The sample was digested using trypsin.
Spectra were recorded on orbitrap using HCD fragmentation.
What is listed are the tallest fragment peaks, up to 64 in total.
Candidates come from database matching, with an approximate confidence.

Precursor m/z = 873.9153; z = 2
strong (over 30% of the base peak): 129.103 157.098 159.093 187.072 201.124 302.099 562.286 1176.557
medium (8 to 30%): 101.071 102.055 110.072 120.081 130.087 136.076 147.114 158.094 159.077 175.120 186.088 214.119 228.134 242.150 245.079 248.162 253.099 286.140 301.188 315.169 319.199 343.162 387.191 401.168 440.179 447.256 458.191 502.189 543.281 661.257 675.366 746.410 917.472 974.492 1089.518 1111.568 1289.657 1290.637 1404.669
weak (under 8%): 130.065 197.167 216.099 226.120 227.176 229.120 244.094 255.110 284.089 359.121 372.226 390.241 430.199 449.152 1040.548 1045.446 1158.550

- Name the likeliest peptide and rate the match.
  1. GVGEDISDGGNAIS(fo)GAATK | 90%

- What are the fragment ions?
  147.114 [y1 +K], 248.162 [y2 +T], 319.199 [y3 +A], 390.241 [y4 +A], 447.256 [y5 +G], 562.286 [y6 +S(fo)], 675.366 [y7 +I], 746.410 [y8 +A], 917.472 [y10 +GN], 974.492 [y11 +G], 1089.518 [y12 +D], 1176.557 [y13 +S], 1404.669 [y15 +DI], 157.098 [b2 +GV], 214.119 [b3 +G], 343.162 [b4 +E], 458.191 [b5 +D], 130.087 [y1-NH3], 301.188 [y3-H2O], 372.226 [y4-H2O], 1158.550 [y13-H2O], 440.179 [b5-H2O], 129.103 [a2], 315.169 [a4], 158.094 [internal NA-CO], 159.077 [internal GE-CO], 186.088 [internal NA], 187.072 [internal GE], 201.124 [internal IS], 229.120 [internal DI], 244.094 [internal S(fo)GA], 245.079 [internal ED], 284.089 [internal GED-H2O], 286.140 [internal VGE], 302.099 [internal GED], 401.168 [internal VGED], 102.055 [imm E]

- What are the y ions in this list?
  y1, y2, y3, y4, y5, y6, y7, y8, y10, y11, y12, y13 and y15.

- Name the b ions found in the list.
  b2, b3, b4 and b5.